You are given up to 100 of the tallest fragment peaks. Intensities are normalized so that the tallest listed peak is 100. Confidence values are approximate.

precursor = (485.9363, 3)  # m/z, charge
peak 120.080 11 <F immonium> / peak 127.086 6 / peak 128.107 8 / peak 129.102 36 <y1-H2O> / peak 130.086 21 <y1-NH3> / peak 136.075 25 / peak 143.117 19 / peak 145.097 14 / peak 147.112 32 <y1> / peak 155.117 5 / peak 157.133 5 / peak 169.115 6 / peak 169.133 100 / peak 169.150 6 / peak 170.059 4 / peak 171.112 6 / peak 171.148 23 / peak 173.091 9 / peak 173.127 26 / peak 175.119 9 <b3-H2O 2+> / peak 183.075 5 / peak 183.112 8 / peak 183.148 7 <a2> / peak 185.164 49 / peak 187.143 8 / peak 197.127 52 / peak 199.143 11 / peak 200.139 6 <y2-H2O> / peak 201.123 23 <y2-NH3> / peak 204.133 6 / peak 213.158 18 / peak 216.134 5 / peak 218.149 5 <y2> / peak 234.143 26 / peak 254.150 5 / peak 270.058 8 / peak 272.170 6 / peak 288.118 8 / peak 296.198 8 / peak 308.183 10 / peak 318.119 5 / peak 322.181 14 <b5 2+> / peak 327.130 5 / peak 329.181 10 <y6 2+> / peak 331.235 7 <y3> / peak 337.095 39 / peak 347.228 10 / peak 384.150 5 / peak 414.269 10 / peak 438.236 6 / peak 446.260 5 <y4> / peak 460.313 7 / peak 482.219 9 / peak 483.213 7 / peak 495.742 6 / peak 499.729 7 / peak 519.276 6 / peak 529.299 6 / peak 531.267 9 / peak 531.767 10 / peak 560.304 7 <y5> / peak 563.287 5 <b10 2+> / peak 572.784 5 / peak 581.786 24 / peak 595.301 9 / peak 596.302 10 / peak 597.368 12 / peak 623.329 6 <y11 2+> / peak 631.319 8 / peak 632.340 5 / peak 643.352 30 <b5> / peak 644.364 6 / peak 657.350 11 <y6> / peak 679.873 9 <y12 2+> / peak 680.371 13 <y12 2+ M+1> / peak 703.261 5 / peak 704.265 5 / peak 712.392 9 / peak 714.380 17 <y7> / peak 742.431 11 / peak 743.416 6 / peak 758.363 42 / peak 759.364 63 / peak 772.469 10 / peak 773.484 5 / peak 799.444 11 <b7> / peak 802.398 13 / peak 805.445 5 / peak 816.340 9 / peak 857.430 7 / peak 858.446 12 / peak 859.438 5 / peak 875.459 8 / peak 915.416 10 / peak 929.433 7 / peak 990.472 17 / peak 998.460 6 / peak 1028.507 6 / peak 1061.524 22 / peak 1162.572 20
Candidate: PIRFEVGPNDLAK
Match confidence: almost certain
Close rivals: n/a
PTMs: none
Formula: C66H106N18O19
Calculated mass: 1454.7882 Da
Error: -0.7 ppm
Matched intensity: 22%
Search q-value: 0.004

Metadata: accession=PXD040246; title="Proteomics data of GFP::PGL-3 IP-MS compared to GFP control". This sample is of Caenorhabditis elegans origin. Recorded for this sample: material: embryos; treatment: heat stress (26 °C); extract: GFP-Trap immunoprecipitation. Digestion of the proteins employed trypsin. The fragmentation method was HCD, and the measurements were made on Orbitrap Exploris 480.